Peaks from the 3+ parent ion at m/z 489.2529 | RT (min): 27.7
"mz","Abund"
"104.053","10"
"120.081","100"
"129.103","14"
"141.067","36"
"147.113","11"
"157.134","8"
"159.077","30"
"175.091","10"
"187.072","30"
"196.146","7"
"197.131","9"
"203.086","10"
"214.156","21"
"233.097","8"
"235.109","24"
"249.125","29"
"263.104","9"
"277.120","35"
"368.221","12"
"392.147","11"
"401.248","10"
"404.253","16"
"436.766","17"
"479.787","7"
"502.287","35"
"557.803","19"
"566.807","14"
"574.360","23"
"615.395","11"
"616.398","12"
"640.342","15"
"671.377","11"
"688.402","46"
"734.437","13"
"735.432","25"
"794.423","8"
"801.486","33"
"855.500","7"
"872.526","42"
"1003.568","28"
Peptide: ADFEMALNGIKEK
Confidence: near certain
Modified residues: none
Monoisotopic mass: 1464.7283 Da
Error: +5.9 ppm
Intensity explained: 78%
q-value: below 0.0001
Source protein: Elongation factor G (C3Y92_19550, A0A4P6HPS9)
Residues: 140-152
Residues the ladder does not order: A1-D2, G9-I10, K11-E12
Fragment annotation: y1 = 147.113 | y3 = 404.253 | y5 = 574.360 | y6 = 688.402 | y7 = 801.486 | y7++ = 401.248 | y8 = 872.526 | y8++ = 436.766 | y9 = 1003.568 | y9++ = 502.287 | y10++ = 566.807 | y11++ = 640.342 | b2 = 187.072 | y1-H2O = 129.103 | y6-NH3 = 671.377 | y8-NH3 = 855.500 | y10-H2O++ = 557.803 | a2 = 159.077 | int(MA-CO) = 175.091 | int(MA) = 203.086 | int(DF-CO) = 235.109 | int(FE-CO) = 249.125 | int(DF) = 263.104 | int(FE) = 277.120 | int(DFE) = 392.147 | imm(M) = 104.053 | imm(F) = 120.081

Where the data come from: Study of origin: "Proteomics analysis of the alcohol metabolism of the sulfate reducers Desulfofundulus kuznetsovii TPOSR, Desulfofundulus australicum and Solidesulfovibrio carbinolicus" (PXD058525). Conditions of this sample: material: cells; genotype: wild type; treatment: electron donor: methanol; dose: 20 mM; medium: sulfate basal medium with cobalt and vitamin B12; time: mid-exponential phase. enzyme=trypsin. Instrument: Orbitrap Exploris 480, HCD.